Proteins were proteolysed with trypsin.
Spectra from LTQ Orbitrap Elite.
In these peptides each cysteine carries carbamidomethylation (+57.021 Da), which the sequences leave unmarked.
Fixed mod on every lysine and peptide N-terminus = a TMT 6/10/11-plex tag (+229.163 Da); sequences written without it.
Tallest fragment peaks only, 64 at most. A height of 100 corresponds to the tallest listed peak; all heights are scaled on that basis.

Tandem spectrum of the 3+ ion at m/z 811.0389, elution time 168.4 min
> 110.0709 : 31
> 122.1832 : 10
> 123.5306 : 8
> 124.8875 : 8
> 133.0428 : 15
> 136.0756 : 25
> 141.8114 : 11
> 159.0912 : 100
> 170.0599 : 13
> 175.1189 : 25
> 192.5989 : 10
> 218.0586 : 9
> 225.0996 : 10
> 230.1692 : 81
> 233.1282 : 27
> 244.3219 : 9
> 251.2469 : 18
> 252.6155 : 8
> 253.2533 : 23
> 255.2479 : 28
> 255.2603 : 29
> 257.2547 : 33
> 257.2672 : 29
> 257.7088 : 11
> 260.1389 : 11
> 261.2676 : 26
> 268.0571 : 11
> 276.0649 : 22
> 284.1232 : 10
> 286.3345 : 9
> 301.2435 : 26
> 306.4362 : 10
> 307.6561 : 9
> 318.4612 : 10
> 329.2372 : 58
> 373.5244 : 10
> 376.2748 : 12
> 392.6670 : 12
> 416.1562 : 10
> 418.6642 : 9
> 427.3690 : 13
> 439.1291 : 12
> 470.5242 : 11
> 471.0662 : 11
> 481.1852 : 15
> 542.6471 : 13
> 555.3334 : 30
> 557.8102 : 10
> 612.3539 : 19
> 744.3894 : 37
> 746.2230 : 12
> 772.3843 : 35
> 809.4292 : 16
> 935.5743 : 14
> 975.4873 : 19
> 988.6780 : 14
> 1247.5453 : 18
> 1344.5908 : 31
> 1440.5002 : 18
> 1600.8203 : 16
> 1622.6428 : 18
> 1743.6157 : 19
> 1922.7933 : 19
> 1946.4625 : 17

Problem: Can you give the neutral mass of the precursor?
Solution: Take the m/z, subtract 1.00728, multiply what remains by 3, and you get 2430.095 Da.

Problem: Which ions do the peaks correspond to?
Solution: 175.12 [y1 +R], 809.43 [y6], 1247.55 [y9 +YCD], 1344.59 [y10 +P], 329.24 [b1 +V], 555.33 [b3 +PE], 612.35 [b4 +G], 772.38 [b5 +C], 301.24 [a1], 744.39 [a5], 284.12 [internal-PEG], 439.13 [internal-YCD], 133.04 [immonium C(cam)], 136.08 [immonium Y], 159.09 [immonium W], 230.17 [whole tag]

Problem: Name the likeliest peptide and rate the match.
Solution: {"VPEGCWEPYCDYIATWR": "99%"}

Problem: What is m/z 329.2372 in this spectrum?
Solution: m/z 329.2372 is due to b1, that is, the first residue (V), charge 1+.

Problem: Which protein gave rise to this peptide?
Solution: Cytochrome b561 domain-containing protein (MGAL_10B082362, A0A8B6HJA5), residues 219 to 235.